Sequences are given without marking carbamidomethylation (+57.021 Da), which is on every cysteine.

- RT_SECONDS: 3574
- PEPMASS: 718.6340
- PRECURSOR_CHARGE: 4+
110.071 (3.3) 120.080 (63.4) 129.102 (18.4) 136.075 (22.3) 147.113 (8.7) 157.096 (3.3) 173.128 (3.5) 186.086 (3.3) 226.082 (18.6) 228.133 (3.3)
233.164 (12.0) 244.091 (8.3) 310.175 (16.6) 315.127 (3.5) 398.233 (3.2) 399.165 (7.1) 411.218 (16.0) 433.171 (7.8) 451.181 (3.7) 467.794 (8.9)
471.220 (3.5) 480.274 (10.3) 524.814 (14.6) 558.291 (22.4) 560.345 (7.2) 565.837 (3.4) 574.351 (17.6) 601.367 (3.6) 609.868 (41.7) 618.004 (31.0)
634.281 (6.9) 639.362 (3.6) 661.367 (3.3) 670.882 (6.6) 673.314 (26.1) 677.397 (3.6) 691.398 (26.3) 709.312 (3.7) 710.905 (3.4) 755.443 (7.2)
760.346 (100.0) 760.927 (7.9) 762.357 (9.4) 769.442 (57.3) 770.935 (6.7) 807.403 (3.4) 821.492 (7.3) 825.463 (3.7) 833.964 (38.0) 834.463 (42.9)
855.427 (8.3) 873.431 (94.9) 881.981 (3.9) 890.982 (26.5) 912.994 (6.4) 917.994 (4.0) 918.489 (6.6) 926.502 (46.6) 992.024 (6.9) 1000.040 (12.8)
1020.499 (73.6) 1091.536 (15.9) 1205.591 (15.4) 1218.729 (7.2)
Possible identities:
1. KNKVTHILNVAYGVENAFLSDFTYK	highly likely, 90%
Elemental formula: C133H203N33O38; Mass error: +3.6 ppm; Intensity explained: 89%; Bonds covered: 18 of 24; Source protein: Dual specificity protein phosphatase 19 (DUSP19, Q8WTR2); Position in protein: 89-113; Neutral mass: 2870.507 Da; Residues whose order the peaks leave open: K1-I7
Fragment assignments:
| m/z | ion |
|---|---|
| 110.071 | imm H |
| 120.080 | imm F |
| 129.102 | y1-H2O |
| 136.075 | imm Y |
| 147.113 | y1 |
| 157.096 | int(GV) |
| 186.086 | int(NA) |
| 226.082 | int(EN-H2O) |
| 228.133 | int(LN) |
| 244.091 | int(EN) |
| 310.175 | y2 |
| 315.127 | int(ENA) |
| 411.218 | y3 |
| 451.181 | int(SDFT) |
| 467.794 | b8++ |
| 480.274 | b13+++ |
| 524.814 | b9++ |
| 558.291 | y4 |
| 565.837 | b10-NH3++ |
| 574.351 | b10++ |
| 609.868 | b11++ |
| 618.004 | b17+++ |
| 673.314 | y5 |
| 691.398 | b12++ |
| 710.905 | b13-H2O++ |
| 760.346 | y6 |
| 760.927 | b14-NH3++ |
| 769.442 | b14++ |
| 821.492 | b7 |
| 825.463 | b15-NH3++ |
| 833.964 | b15++ |
| 834.463 | b15++ 13C |
| 855.427 | y7-H2O |
| 873.431 | y7 |
| 881.981 | b16-H2O++ |
| 890.982 | b16++ |
| 917.994 | b17-NH3++ |
| 918.489 | b17-NH3++ 13C |
| 926.502 | b17++ |
| 1000.040 | b18++ |
| 1020.499 | y8 |
| 1091.536 | y9 |
| 1205.591 | y10 |
| 1218.729 | b11 |

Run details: The biological source of the sample is Homo sapiens. The proteins had been digested by trypsin. Spectra were acquired by HCD fragmentation.